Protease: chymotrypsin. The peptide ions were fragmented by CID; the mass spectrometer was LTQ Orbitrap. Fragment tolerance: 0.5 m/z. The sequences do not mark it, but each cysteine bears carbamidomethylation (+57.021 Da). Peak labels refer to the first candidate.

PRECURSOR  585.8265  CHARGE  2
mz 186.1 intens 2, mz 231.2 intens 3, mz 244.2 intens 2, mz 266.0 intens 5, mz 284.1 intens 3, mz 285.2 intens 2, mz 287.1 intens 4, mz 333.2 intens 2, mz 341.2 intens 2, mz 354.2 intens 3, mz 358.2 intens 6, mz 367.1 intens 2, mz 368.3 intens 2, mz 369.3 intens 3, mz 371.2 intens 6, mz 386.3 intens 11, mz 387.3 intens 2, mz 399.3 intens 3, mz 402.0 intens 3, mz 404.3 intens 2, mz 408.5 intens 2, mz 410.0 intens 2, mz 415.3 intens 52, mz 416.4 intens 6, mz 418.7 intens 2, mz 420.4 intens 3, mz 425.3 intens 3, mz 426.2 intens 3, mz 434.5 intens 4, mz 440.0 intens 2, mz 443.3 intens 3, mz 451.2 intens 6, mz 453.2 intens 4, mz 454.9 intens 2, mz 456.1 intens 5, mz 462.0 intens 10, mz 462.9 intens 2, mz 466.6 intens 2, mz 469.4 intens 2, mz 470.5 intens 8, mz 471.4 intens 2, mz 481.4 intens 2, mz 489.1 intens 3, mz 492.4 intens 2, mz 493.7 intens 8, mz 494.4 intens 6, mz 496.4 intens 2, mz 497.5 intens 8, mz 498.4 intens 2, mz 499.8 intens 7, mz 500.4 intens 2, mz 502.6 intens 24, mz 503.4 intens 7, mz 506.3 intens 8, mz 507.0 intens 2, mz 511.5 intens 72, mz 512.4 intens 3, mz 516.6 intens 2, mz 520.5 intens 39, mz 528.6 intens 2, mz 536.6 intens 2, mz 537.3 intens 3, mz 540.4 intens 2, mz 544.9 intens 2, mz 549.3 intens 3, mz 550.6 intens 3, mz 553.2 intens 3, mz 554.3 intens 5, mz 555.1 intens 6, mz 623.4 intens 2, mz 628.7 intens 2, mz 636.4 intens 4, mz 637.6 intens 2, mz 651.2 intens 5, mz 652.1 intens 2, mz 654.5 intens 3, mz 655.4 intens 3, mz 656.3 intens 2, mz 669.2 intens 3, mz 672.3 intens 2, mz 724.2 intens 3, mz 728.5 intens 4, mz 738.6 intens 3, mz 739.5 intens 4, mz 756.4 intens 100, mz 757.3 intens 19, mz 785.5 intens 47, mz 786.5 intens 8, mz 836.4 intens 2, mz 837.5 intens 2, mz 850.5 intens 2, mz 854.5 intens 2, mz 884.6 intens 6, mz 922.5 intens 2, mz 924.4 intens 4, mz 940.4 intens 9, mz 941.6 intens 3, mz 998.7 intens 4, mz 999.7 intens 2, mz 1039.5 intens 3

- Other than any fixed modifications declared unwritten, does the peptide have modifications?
  No, none.

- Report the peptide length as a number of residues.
  12 residues long.

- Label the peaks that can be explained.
  231.2 (y2 +VL); 415.3 (y4 +PS); 785.5 (y8); 884.6 (y9 +V); 998.7 (y10 +N); 287.1 (b3 +TAN); 386.3 (b4 +V); 443.3 (b5 +G); 756.4 (b8 +KGQ); 940.4 (b10 +PS); 520.5 (b11^2+ +V); 369.3 (b4-17); 425.3 (b5-18); 554.3 (b6-17); 739.5 (b8-17); 511.5 (b11-18^2+); 358.2 (a4); 387.3 (b4 iso1); 416.4 (y4 iso1); 757.3 (b8 iso1); 786.5 (y8 iso1); 941.6 (b10 iso1); 999.7 (y10 iso1)

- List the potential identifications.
  TANVGKGQPSVL
Est. probability: 99%

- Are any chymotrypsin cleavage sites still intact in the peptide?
  None.

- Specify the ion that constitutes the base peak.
  It is b8 at m/z 756.4: the first 8 residues (TANVGKGQ), charge 1+.

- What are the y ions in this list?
  y2, y4, y8, y9 and y10.

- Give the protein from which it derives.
  Prothrombin (F2, P00734), residues 512 to 523.